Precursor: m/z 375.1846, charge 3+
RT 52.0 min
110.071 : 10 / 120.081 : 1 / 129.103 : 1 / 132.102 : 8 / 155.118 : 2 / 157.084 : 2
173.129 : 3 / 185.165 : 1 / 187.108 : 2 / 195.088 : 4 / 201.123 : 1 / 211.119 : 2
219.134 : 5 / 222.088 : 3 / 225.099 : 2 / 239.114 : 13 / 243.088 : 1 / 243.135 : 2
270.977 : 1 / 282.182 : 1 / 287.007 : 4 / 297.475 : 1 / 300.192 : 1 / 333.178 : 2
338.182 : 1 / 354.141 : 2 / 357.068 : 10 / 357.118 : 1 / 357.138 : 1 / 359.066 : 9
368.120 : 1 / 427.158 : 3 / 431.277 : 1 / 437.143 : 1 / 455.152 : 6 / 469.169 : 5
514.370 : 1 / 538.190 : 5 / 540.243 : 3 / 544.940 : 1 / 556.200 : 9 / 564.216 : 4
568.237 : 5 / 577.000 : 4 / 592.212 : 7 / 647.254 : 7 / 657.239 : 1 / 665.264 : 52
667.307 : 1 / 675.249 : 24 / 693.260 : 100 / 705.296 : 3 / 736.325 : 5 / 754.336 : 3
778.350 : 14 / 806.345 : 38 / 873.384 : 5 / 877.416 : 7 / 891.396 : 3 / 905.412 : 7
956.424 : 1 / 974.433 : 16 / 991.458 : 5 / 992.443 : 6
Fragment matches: 132.102 y1 +L; 219.134 y2 +S; 239.114 b2 +TH; 354.141 b3 +D; 469.169 b4 +D; 556.200 b5 +S; 693.260 b6 +H; 806.345 b7 +L; 905.412 b8 +V; 992.443 b9 +S; 201.123 y2-H2O; 300.192 y3-H2O; 538.190 b5-H2O; 675.249 b6-H2O; 974.433 b9-H2O; 211.119 a2; 665.264 a6; 778.350 a7; 877.416 a8; 187.108 internal-VS; 225.099 internal-SH; 338.182 internal-SHL; 368.120 internal-HDD; 455.152 internal-HDDS; 110.071 immonium H
Candidate: THDDSHLVSL [very strong]
Elemental formula: C47H74N14O18 | Precursor mass error: +1.3 ppm | Explained intensity: 75% | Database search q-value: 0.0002 | Protein match: Echinoderm microtubule-associated protein-like 3 (EML3, Q32P44) | Position in protein: 848-857 | Taxon: Homo sapiens | Residues the ladder does not order: T1-H2

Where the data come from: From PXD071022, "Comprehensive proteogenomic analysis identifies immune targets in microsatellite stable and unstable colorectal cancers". Source organism: Homo sapiens. Sample conditions: material: primary tumor tissue (colon); clinical group: colorectal adenocarcinoma; extract: HLA class I peptides (W6/32 immunoprecipitation). Was there a digestion step? No, the peptides were measured without protease treatment. What were the spectra measured on? Orbitrap Ascend.